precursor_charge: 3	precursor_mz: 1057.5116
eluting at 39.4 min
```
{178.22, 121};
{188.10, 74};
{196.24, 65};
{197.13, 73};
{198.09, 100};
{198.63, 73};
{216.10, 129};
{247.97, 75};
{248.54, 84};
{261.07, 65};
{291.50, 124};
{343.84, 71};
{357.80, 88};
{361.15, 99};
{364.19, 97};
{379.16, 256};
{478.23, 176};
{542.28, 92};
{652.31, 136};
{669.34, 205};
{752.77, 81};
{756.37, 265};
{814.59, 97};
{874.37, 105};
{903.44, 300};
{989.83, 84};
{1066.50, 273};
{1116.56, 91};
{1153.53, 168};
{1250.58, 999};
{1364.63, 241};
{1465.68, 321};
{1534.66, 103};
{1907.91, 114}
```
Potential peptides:
1) NTYVLKPGDQFGGSQITNPSYFSPAYYR: 90%
Error: -0.5 ppm | Matched intensity: 74% | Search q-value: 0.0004 | Protein: cellulase (Fjoh_1022, A5FL64) | Taxon: Flavobacterium johnsoniae | Precursor neutral mass: 3169.513 Da | Termini: one end was not made by the enzyme | Order not fixed by the main ion series: N1-T2, L5-Q10, G12-I16, P24-R28
Ions assigned: 1250.58: y10, 1465.68: y12, 903.44: y7, 1066.50: y8, 756.37: y6, 379.16: b3, 1364.63: y11, 669.34: y5, 478.23: b4, 1153.53: y9, 652.31: y5-NH3, 216.10: b2, 1907.91: y17, 198.09: b2-H2O, 361.15: b3-H2O, 364.19: int(TYV), 1116.56: b10, 188.10: a2

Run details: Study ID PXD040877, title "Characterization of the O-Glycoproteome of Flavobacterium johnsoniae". Sample origin: Flavobacterium johnsoniae UW101. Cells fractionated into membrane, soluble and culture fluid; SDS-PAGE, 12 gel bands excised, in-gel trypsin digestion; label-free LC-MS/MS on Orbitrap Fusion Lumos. Sample details: strain: UW101; extract: SDS-PAGE gel bands, trypsin digest. Protease used: trypsin. The instrument in this experiment was Orbitrap Fusion Lumos.